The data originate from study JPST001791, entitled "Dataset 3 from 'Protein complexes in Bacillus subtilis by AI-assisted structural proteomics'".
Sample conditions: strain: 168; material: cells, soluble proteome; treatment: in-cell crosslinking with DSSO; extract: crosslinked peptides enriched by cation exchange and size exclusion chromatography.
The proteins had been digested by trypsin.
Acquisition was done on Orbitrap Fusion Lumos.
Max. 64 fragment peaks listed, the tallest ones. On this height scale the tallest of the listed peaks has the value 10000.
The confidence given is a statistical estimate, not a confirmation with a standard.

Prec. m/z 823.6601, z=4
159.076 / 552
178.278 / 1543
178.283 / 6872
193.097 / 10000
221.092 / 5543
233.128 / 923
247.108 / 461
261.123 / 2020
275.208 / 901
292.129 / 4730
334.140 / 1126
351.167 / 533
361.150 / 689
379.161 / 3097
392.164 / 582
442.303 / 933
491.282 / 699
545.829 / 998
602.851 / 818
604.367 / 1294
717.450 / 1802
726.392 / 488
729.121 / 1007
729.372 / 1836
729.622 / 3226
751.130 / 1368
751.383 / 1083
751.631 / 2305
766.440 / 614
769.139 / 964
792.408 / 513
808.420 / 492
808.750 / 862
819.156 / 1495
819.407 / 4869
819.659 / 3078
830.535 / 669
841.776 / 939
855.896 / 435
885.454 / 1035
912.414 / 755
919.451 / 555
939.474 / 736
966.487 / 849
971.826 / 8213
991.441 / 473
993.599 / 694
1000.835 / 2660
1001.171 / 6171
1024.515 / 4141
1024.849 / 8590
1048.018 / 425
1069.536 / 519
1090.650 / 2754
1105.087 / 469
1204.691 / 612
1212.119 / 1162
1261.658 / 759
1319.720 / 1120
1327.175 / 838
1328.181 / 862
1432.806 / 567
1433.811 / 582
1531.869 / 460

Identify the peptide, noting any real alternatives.
#1 GYASPYMITDSDKMEAVLDNPYILITDKK, probability 98%

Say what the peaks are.
159.076 is int AS, 193.097 is a2, 221.092 is b2, 233.128 is int PY-CO, 261.123 is int PY, 275.208 is y2, 292.129 is b3, 351.167 is a4, 361.150 is b4-H2O, 379.161 is b4, 392.164 is int PYM, 491.282 is y4, 545.829 is y9^2+, 602.851 is y10^2+, 604.367 is y5, 717.450 is y6, 766.440 is y13^2+, 819.156 is precursor-H2O^4+, 819.407 is precursor-NH3^4+, 819.659 is precursor-NH3^4+ 13C, 830.535 is y7, 939.474 is y24^3+, 971.826 is y25^3+, 993.599 is y8, 1000.835 is y26^3+, 1001.171 is y26^3+ 13C, 1024.515 is y27^3+, 1024.849 is y27^3+ 13C, 1090.650 is y9, 1204.691 is y10, 1261.658 is y22^2+, 1319.720 is y11, 1327.175 is y23^2+, 1432.806 is y12, 1433.811 is y12 13C, 1531.869 is y13

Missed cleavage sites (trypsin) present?
n = 2; after K13 and K28.

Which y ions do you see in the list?
y2, y4, y5, y6, y7, y8, y9, y10, y11, y12, y13, y22, y23, y24, y25, y26 and y27.

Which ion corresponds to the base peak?
The ion a2 gives the peak at m/z 193.097; it corresponds to the first 2 residues (GY), charge 1+, minus CO.

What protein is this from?
60 kDa chaperonin (cpn60, F1AQ03), residues 106 to 134.